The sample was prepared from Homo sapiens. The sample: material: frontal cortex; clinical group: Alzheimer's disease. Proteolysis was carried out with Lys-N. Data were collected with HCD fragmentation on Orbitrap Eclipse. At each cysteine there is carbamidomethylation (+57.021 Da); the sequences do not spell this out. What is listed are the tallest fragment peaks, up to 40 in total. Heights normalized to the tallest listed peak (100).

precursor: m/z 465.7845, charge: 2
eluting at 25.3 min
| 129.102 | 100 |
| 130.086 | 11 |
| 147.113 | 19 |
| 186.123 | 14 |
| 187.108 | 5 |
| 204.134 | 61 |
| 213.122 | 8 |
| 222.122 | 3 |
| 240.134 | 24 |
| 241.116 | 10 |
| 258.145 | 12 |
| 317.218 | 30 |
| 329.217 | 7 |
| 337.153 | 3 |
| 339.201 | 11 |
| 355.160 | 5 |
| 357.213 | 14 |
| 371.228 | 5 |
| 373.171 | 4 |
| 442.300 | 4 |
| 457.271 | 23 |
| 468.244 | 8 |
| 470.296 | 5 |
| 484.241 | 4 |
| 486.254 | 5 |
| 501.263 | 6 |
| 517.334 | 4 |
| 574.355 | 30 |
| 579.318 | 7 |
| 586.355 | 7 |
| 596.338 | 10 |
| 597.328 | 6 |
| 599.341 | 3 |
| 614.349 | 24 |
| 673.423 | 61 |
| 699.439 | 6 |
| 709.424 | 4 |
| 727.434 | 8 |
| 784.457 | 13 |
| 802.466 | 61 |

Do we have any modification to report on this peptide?
None to report.

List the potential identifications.
KEVGSIIGK (99%)

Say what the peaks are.
129.102 → y1-18
130.086 → y1-17
147.113 → y1
186.123 → y2-18
187.108 → y2-17
204.134 → y2
240.134 → b2-18
241.116 → b2-17
258.145 → b2
317.218 → y3
329.217 → a3
339.201 → b3-18
357.213 → b3
371.228 → internal GSII
373.171 → internal EVGS
457.271 → parent-17^2
484.241 → b5-17
501.263 → b5
517.334 → y5
574.355 → y6
586.355 → a6
596.338 → b6-18
597.328 → b6-17
614.349 → b6
673.423 → y7
699.439 → a7
709.424 → b7-18
727.434 → b7
784.457 → b8
802.466 → y8

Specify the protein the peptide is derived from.
Poly(rC)-binding protein 1 (PCBP1, Q15365), residues 23 to 31; the same sequence is also encoded elsewhere (other genes: 3).

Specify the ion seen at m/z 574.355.
Peak at m/z 574.355, assigned y6: the last 6 residues (GSIIGK), charge 1+.